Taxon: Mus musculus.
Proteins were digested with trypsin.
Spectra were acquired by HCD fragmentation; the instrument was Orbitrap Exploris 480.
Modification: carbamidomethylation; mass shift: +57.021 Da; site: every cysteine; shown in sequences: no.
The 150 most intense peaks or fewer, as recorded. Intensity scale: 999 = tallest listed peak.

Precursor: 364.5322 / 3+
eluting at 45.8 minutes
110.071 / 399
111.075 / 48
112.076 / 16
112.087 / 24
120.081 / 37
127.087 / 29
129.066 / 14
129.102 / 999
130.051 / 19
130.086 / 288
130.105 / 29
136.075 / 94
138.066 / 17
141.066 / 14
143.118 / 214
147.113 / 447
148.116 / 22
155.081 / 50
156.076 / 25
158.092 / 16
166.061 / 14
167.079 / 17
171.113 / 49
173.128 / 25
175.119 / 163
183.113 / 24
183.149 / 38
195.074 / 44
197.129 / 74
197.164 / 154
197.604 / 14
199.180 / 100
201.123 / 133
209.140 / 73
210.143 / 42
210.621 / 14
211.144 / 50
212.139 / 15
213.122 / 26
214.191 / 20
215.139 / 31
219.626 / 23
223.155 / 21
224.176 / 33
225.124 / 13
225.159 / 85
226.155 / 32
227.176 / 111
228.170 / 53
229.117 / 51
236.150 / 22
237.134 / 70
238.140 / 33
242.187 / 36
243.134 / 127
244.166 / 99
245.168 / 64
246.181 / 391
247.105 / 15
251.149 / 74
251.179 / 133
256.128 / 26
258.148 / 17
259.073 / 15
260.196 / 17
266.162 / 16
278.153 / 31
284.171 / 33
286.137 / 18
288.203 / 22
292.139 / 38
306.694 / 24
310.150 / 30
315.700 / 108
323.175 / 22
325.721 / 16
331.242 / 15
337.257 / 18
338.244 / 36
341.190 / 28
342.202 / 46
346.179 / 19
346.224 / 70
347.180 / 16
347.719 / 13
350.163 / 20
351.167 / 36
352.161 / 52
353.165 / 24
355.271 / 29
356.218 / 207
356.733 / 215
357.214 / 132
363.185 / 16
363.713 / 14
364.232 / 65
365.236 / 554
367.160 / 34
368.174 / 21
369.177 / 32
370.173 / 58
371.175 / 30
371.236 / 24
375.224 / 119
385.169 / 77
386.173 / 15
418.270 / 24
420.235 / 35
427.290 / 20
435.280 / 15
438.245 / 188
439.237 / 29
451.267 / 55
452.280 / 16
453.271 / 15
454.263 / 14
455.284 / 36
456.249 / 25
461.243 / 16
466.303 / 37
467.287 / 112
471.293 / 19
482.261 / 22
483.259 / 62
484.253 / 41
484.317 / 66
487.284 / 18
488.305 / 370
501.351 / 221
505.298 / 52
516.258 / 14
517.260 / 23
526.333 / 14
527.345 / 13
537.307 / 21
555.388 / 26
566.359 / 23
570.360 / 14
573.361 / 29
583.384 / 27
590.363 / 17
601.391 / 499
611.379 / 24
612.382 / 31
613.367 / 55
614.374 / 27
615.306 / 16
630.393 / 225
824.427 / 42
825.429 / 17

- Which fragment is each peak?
  147.113: y1
284.171: y2
341.190: y3
438.245: y4
219.626: y4++
824.427: y8
461.243: y9++
171.113: b2
129.102: y1-H2O
130.086: y1-NH3
266.162: y2-H2O
420.235: y4-H2O
143.118: a2
110.071: immonium H
111.075: immonium H iso1
130.105: y1-H2O iso1
148.116: y1 iso1
825.429: y8 iso1

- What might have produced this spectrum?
  AVPGTEVPGHK 99%

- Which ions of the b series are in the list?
  b2.